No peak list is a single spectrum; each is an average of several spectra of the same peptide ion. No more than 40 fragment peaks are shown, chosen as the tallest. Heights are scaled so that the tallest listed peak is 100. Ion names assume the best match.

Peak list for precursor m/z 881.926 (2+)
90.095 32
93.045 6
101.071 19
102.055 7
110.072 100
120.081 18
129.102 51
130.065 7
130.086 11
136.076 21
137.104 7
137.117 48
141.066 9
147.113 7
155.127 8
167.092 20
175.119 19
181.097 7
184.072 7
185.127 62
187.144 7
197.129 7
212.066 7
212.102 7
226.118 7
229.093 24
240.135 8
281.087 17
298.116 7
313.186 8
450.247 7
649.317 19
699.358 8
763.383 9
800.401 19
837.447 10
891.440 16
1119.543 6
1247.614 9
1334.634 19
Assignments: Imm-H 110.072; y1 185.127; b2 229.093; Imm-Q 101.071; y11 1334.634; y7 891.440; y6 763.383; y10 1247.614; y2 313.186; y3 450.247; Imm-E 102.055; b3-H2O 298.116; b2-NH3 212.066; y9 1119.543
Best hit: NNSLSQEVQNAQHQR[Label:13C(6)15N(4)] (prob. 99%)
Calculated mass: 1761.8382 Da; Explained intensity: 44%; Species: Escherichia coli; Order taken from the database: S3-L4, E7-V8, N10-Q12

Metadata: Taxonomy: Escherichia coli. Fragmentation type: HCD.